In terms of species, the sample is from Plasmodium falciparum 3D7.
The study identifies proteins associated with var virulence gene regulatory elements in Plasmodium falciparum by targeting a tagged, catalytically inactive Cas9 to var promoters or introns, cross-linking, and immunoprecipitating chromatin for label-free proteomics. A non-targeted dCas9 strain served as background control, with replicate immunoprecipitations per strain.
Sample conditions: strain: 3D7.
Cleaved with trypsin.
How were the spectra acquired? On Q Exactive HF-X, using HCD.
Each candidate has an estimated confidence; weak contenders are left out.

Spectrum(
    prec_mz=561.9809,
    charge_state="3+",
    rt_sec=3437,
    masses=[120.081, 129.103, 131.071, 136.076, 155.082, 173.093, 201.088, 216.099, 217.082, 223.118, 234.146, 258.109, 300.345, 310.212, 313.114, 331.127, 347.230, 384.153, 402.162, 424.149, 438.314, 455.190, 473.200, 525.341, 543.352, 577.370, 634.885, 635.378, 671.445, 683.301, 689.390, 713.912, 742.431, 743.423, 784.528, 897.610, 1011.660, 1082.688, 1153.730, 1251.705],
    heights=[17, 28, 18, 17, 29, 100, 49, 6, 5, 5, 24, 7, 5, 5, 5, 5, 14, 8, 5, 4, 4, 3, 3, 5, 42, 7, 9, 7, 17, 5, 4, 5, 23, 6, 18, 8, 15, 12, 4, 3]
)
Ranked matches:
  AEGGTDAANLLKPVLSK (firm)
Modifications: none
Chemical formula: C73H126N20O25
Error: +0.3 ppm
Cleavages seen: 12 of 16
Protein match: Heat shock protein 101 (PF3D7_1116800, Q8IIJ8)
Species: Plasmodium falciparum
Order taken from the database: A1-E2, G4-T5, P13-V14, S16-K17
Annotated peaks: 129.103 y1-18 | 173.093 a2 | 201.088 b2 | 216.099 int GGT | 217.082 int TD | 234.146 y2 | 258.109 b3 | 310.212 int PVL | 331.127 int GGTD | 347.230 y3 | 525.341 y5-18 | 543.352 y5 | 577.370 y11^2+ | 634.885 y12^2+ | 671.445 y6 | 713.912 y14^2+ | 742.431 y15^2+ | 784.528 y7 | 897.610 y8 | 1011.660 y9 | 1082.688 y10 | 1153.730 y11